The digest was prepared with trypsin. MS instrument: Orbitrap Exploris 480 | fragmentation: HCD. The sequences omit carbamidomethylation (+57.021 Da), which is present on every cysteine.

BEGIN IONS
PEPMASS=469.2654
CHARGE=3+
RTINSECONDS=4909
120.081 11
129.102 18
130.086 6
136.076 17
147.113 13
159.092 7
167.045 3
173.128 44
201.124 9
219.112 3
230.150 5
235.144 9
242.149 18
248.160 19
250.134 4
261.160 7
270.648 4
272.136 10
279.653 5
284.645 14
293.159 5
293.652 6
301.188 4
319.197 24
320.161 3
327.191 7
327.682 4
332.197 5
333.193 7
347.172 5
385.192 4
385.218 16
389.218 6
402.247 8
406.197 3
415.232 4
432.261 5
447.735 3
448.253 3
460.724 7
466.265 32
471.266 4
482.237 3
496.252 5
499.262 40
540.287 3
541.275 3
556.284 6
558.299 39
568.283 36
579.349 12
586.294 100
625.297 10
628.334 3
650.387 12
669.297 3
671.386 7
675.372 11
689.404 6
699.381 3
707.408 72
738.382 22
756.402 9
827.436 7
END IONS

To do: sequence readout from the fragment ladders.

Converting the precursor at m/z 469.2654 (3+) to neutral mass gives 1404.774 Da.

Take water plus a proton (19.018) as the start and read the y series from the C-terminus:
y1 147.113: +128.095 = K
y2 248.160: +101.047 = T
y3 319.197: +71.037 = A
y4 466.265: +147.068 = F
y5 579.349: +113.084 = L/I
y6 650.387: +71.038 = A
y7 707.408: +57.021 = G
Last y -> MH+ (whole peptide): 698.37 = residues not identified by this step

For the b series, read from the N-terminus and start from a proton (1.007):
b2 272.136: +271.129 = maybe D + R; order not shown
b3 385.218: +113.082 = L/I
b4 499.262: +114.044 = N
b5 586.294: +87.032 = S
b6 699.381: +113.087 = L/I
b7 756.402: +57.021 = G
b8 827.436: +71.034 = A

These singly charged ions give only part of the sequence: (271.129 Da)LNSLGALFATK. L = Leu or Ile.

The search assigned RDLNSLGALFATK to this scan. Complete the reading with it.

271.129: RD, 271.128 by calculation
Its calculated mass is 1404.773 Da, and the precursor gives 1404.774.

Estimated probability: 0.99
Ion assignments:
147.113  y1
248.160  y2
319.197  y3
466.265  y4
579.349  y5
650.387  y6
707.408  y7
272.136  b2
385.218  b3
499.262  b4
250.134  b4(2+)
586.294  b5
293.652  b5(2+)
699.381  b6
756.402  b7
827.436  b8
129.102  y1-H2O
130.086  y1-NH3
230.150  y2-H2O
301.188  y3-H2O
448.253  y4-H2O
689.404  y7-H2O
482.237  b4-NH3
568.283  b5-H2O
284.645  b5-H2O(2+)
738.382  b7-H2O
471.266  a4
558.299  a5
671.386  a6
173.128  int. SL-CO
201.124  int. SL
219.112  int. FA
242.149  int. LGA
261.160  int. LF
320.161  int. FAT
332.197  int. ALF
389.218  int. GALF
120.081  Imm-F